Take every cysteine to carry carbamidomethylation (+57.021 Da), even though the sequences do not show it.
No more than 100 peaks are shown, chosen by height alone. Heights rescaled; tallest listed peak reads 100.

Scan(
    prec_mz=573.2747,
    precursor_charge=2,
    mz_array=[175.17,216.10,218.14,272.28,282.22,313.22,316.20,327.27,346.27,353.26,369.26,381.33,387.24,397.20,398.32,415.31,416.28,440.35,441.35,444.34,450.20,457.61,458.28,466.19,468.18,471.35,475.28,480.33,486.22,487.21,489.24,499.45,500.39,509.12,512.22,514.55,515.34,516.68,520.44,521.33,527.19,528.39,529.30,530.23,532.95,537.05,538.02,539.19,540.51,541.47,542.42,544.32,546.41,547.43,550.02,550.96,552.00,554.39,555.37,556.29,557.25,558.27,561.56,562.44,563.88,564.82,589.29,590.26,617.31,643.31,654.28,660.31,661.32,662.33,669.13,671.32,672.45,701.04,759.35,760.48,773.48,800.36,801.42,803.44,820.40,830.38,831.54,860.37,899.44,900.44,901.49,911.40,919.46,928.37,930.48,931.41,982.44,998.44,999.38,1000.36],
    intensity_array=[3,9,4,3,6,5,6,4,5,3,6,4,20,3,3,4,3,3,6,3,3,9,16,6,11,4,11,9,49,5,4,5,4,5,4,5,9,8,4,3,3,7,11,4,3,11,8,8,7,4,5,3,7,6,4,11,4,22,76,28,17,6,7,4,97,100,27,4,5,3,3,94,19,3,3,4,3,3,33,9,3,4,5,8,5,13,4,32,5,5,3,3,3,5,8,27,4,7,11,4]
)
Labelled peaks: 218.14 = y2, 346.27 = y3, 475.28 = y4, 589.29 = y5, 660.31 = y6, 759.35 = y7, 830.38 = y8, 480.33 = y9²⁺, 316.20 = b3, 387.24 = b4, 486.22 = b5, 671.32 = b7, 800.36 = b8, 928.37 = b9, 999.38 = b10, 468.18 = b5-H2O, 654.28 = b7-NH3, 911.40 = b9-NH3, 982.44 = b10-NH3, 458.28 = y4-NH3 or a5, 563.88 = p-H2O²⁺, 487.21 = b5 iso1, 590.26 = y5 iso1, 661.32 = y6 iso1, 760.48 = y7 iso1, 831.54 = y8 iso1, 1000.36 = b10 iso1
Putative IDs: {"ADEAVANEQAK": 0.99}
Mods: none; Molecular formula: C46H76N14O20; Calculated monoisotopic mass: 1144.5360 Da; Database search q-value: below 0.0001; Order not shown by the fragments: A1-D2

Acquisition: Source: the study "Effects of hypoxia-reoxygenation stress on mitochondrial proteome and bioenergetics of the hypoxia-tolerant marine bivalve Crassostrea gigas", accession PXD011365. The sample was sourced from Magallana gigas. Sample conditions: material: gill mitochondria; extract: phosphoprotein-enriched mitochondrial proteins. Protease for the digest: trypsin. MS2 resolution: low (0.5 m/z tolerance).